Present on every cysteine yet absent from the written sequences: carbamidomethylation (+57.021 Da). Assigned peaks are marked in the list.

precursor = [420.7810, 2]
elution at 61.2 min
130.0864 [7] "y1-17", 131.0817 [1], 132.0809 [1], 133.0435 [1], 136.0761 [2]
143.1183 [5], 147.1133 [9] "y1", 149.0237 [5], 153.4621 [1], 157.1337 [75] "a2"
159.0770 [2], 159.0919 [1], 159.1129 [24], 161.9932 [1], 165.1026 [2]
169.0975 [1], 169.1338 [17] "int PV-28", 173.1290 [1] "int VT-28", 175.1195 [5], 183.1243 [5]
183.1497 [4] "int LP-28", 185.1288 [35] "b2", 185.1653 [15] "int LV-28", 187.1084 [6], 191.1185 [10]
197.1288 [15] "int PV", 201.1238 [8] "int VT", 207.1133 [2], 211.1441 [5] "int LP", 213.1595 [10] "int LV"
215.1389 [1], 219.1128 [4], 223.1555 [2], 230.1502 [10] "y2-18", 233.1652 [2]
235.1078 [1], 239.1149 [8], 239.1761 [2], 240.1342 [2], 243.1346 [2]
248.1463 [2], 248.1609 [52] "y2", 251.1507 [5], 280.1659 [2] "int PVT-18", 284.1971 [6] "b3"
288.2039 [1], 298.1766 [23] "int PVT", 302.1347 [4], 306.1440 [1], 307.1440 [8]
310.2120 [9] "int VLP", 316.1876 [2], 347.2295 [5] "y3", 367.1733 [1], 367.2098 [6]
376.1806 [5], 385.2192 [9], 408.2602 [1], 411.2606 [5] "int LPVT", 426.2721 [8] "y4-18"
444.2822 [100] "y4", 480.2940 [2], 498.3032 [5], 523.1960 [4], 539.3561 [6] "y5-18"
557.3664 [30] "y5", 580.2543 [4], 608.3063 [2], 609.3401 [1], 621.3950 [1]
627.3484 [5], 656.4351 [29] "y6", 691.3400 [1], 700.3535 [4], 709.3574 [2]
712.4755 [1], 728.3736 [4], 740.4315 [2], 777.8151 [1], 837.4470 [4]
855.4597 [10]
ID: ALVLPVTK
ID confidence: 99%
Alternatives: -
Formula: C40H73N9O10
Matched intensity: 71%
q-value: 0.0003
From protein: Basic 7S globulin (KK1_007338, A0A151U5Z8)
Protein positions: 34-41
Order not shown by the fragments: A1-L2

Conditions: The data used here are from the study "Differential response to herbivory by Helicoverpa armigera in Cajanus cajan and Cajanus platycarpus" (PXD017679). The sample originates from Cajanus cajan. Experimental condition: material: leaf. Protease: trypsin. Instrument for these spectra: Q Exactive HF.